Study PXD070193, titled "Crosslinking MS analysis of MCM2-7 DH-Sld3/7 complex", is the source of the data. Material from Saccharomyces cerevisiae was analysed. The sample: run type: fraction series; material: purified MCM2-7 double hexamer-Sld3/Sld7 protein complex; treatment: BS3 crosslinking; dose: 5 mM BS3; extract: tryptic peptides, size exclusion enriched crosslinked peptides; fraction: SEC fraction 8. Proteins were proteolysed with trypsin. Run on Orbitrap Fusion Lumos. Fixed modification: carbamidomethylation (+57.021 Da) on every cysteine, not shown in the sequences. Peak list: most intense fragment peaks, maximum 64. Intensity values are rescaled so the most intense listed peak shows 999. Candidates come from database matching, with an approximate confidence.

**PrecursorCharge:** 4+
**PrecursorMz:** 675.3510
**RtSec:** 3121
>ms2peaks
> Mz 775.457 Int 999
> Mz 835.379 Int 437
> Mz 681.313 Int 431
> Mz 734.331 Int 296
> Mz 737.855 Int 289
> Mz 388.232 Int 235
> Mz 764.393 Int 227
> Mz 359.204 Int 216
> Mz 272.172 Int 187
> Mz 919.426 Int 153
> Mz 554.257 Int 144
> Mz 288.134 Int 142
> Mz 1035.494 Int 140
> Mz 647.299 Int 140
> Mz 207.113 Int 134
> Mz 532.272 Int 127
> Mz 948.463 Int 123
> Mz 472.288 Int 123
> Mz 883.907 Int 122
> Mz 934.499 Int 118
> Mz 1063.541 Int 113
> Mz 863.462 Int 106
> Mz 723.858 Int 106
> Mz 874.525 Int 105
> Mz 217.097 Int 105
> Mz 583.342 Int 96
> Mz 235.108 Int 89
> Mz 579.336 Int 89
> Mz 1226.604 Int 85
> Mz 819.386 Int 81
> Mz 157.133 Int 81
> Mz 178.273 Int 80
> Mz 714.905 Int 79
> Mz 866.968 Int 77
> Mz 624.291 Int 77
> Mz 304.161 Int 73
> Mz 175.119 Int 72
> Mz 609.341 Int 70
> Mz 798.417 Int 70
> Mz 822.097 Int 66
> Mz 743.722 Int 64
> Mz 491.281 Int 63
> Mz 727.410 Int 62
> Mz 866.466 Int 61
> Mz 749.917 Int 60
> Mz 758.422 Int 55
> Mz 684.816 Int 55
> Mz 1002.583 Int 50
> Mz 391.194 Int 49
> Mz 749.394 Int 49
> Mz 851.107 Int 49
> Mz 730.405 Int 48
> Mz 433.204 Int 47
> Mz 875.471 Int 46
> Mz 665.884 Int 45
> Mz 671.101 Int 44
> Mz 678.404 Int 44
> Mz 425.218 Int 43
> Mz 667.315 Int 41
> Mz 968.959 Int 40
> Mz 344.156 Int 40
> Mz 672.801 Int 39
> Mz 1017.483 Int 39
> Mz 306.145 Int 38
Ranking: {"FSAFQECKIQELSQQVPVGHIPR": 0.99}
PTMs: only the fixed ones; Molecular formula: C120H188N34O35S; Precursor mass error: +1.9 ppm; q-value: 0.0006; Protein: DNA replication licensing factor MCM7 (MCM7, P38132); Position in protein: 307-329; Species: Saccharomyces cerevisiae; Order taken from the database: Q5-Q10, S13-Q14, G19-I21
Peak assignments:
175.12 → y1
272.17 → y2
579.34 → y5
678.40 → y6
775.46 → y7
388.23 → y7(2+)
874.53 → y8
1002.58 → y9
609.34 → y11(2+)
665.88 → y12(2+)
730.41 → y13(2+)
749.39 → y19(3+)
798.42 → y20(3+)
822.10 → y21(3+)
851.11 → y22(3+)
235.11 → b2
306.15 → b3
684.82 → b11(2+)
217.10 → b2-18
288.13 → b3-18
207.11 → a2
344.16 → SQQ internal